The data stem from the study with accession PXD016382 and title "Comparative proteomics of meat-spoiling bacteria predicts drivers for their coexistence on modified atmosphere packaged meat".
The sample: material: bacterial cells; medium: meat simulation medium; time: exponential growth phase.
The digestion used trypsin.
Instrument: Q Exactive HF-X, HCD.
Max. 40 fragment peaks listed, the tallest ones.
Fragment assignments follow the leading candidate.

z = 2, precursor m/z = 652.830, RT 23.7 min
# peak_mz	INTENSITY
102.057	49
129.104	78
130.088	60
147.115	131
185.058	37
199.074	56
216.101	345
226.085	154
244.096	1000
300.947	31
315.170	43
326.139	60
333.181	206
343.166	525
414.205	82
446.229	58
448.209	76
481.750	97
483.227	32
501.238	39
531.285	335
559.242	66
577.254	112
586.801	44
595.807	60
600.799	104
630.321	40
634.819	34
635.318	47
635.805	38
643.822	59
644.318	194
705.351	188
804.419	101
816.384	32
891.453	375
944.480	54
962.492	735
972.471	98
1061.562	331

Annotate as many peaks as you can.
147.115 → y1
333.181 → y3
448.209 → y4
577.254 → y5
705.351 → y6
804.419 → y7
891.453 → y8
446.229 → y8++
962.492 → y9
481.750 → y9++
1061.562 → y10
531.285 → y10++
595.807 → y11++
244.096 → b2
343.166 → b3
414.205 → b4
501.238 → b5
972.471 → b9
129.104 → y1-H2O
130.088 → y1-NH3
559.242 → y5-H2O
944.480 → y9-H2O
586.801 → y11-H2O++
226.085 → b2-H2O
326.139 → b3-NH3
483.227 → b5-H2O
216.101 → a2
315.170 → a3
643.822 → parent-H2O++
644.318 → parent-NH3++
102.057 → E immonium

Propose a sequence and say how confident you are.
* NEVASVKEDGEK: 0.99

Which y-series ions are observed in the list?
y1, y3, y4, y5, y6, y7, y8, y9, y10 and y11.

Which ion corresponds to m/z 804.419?
m/z 804.419 corresponds to y7, i.e. the last 7 residues (VKEDGEK), charge 1+.

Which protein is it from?
Large ribosomal subunit protein bL17 (rplQ, A0A2R7ZTY5, Carnobacterium divergens), residues 68 to 79.

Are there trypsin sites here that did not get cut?
1; cleavage was missed after K7.